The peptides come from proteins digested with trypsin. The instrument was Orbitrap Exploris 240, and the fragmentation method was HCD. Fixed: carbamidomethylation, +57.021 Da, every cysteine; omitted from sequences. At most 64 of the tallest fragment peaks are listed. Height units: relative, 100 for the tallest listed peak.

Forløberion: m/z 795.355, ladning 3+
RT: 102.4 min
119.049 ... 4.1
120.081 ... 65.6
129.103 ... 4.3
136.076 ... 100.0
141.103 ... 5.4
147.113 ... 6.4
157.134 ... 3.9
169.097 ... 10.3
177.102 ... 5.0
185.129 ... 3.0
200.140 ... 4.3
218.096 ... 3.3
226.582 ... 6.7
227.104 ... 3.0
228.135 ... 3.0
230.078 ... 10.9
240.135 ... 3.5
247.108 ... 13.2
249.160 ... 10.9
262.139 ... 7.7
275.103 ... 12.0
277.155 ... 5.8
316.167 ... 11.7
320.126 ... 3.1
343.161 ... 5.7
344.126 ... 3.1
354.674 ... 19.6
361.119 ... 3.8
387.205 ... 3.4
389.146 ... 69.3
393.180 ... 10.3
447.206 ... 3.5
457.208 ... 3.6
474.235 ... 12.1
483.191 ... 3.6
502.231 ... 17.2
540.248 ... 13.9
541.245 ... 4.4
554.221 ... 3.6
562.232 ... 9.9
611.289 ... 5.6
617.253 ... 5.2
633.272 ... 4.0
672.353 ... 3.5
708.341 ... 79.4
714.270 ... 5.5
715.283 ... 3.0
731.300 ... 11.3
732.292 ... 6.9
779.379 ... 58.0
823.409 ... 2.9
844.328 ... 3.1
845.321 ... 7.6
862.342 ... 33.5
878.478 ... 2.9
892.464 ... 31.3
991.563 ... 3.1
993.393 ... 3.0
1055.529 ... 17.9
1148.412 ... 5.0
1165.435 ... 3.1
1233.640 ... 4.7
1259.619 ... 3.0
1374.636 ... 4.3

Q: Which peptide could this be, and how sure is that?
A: QYNLDNMMDGFYIAPAFMDK (99%)

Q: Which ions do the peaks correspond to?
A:
- imm F, 120.081
- y1-H2O, 129.103
- imm Y, 136.076
- internal-AP-CO, 141.103
- y1, 147.113
- internal-IA-CO, 157.134
- internal-AP, 169.097
- internal-IA, 185.129
- internal-NL-CO, 200.140
- internal-NL, 228.135
- internal-DN, 230.078
- internal-APA, 240.135
- internal-YI-CO, 249.160
- y2, 262.139
- b2-NH3, 275.103
- internal-YI, 277.155
- internal-PAF, 316.167
- internal-DGF, 320.126
- internal-NLD, 343.161
- y6^2, 354.674
- internal-DNM, 361.119
- internal-APAF, 387.205
- b3-NH3, 389.146
- y3, 393.180
- internal-PAFM, 447.206
- internal-NLDN, 457.208
- internal-DGFY, 483.191
- b4-NH3, 502.231
- y4, 540.248
- internal-PAFMD, 562.232
- y5, 611.289
- b5-NH3, 617.253
- y6, 708.341
- b6-NH3, 731.300
- y7, 779.379
- b7-NH3, 862.342
- y8, 892.464
- b8-NH3, 993.393
- y9, 1055.529
- b10-NH3, 1165.435
- y11, 1259.619
- y12, 1374.636

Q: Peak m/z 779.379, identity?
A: That's y7 at m/z 779.379, in other words the last 7 residues (APAFMDK), charge 1+.

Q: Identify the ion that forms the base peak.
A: You are looking at imm Y at m/z 136.076, which corresponds to the immonium ion of tyrosine.